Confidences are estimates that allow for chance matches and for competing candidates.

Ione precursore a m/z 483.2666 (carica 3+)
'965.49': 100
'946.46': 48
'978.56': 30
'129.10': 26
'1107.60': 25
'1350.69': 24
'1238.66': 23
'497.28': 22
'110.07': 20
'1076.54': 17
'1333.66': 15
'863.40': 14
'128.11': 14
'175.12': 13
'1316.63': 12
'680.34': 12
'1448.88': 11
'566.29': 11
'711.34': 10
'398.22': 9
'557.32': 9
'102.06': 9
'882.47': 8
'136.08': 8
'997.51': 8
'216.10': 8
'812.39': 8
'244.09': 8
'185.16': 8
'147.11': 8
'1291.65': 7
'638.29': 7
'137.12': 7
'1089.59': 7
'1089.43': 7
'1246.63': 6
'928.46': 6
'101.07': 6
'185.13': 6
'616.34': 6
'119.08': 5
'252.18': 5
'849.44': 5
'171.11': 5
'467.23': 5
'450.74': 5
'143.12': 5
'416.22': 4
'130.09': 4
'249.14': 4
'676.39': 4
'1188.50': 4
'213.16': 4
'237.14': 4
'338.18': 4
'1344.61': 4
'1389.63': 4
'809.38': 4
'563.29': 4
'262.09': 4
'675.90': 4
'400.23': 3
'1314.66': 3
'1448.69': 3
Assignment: unassigned
Precursor neutral mass: 1446.778 Da

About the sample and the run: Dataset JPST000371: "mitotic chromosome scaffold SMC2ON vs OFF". The sample analysed here came from Gallus gallus. The study compares the protein composition of mitotic chromosome scaffolds from chicken cells with the condensin subunit SMC2 switched on or off. It uses SILAC labelling so that both conditions are mixed and quantified within the same runs. Sample details: material: mitotic chromosome scaffold; silac mix: SMC2 on versus SMC2 off. The protease here was trypsin. Measured on LTQ Orbitrap Velos.